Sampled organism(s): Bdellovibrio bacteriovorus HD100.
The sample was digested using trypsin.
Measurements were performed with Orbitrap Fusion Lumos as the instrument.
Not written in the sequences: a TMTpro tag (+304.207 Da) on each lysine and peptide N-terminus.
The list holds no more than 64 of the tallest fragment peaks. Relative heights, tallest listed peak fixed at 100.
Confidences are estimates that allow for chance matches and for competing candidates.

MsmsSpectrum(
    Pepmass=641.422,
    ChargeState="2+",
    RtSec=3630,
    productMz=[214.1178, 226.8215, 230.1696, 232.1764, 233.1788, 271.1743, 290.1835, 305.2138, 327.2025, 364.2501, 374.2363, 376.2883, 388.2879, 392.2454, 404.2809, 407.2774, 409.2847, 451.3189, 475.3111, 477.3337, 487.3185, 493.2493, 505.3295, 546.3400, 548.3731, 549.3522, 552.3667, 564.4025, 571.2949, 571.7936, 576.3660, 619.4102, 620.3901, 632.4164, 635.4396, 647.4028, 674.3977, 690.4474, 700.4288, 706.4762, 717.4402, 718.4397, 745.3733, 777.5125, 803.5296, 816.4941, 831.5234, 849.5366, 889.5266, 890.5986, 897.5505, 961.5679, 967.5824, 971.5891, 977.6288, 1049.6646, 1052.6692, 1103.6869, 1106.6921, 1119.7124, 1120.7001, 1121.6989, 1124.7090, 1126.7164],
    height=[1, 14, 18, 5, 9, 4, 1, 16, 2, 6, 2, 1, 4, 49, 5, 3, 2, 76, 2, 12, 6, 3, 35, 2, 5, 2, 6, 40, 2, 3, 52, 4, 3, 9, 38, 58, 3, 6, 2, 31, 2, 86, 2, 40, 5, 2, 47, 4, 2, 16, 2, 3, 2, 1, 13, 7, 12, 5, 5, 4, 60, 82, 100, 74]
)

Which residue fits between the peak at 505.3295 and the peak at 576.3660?
Spacing 71.0365 -> alanine (A), residue mass 71.0371.

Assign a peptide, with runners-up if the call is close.
SIAAAIK
Certainty: 0.99

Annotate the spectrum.
214.1178 is AAA internal, 305.2138 is intact tag, 327.2025 is IAAA internal, 364.2501 is a1, 392.2454 is b1, 451.3189 is y1, 477.3337 is a2, 487.3185 is b2-H2O, 505.3295 is b2, 548.3731 is a3, 564.4025 is y2, 576.3660 is b3, 619.4102 is a4, 632.4164 is prec-H2O^2, 635.4396 is y3, 647.4028 is b4, 690.4474 is a5, 700.4288 is b5-H2O, 706.4762 is y4, 718.4397 is b5, 777.5125 is y5, 803.5296 is a6, 831.5234 is b6, 890.5986 is y6